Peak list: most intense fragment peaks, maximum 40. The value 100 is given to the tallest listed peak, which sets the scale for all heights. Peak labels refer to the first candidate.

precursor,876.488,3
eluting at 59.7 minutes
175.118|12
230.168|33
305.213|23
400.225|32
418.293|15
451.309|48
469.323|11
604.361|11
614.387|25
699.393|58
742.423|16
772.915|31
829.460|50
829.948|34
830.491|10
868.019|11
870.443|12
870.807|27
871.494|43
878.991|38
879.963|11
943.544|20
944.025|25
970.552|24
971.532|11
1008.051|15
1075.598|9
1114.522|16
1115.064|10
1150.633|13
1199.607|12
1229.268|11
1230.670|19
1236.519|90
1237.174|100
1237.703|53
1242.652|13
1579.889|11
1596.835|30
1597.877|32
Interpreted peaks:
whole tag	305.213
b1	418.293
b3²⁺	469.323
y2	614.387
b7²⁺	699.393
b8²⁺	772.915
b9²⁺	829.460
precursor-NH3³⁺	870.807
y4	871.494
b10²⁺	878.991
y5	970.552
Peptide candidates:
  (+304.21)-ISK(+304.21)ESEDFIVEQYK(+304.21), probability 99%
Elemental formula: C101[13C]21H194N20[15N]6O36
Order not shown by the fragments: S2-K3, E4-D7, E11-Q12, Y13-K14

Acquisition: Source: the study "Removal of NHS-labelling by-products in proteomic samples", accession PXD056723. Organisms in this study: Homo sapiens and Bos taurus. Sample conditions: strain: Expi293; material: cell line tryptic peptides; treatment: Tris quench. Digestion protease: trypsin. Tandem mass spectra were obtained on Orbitrap Ascend by means of HCD fragmentation.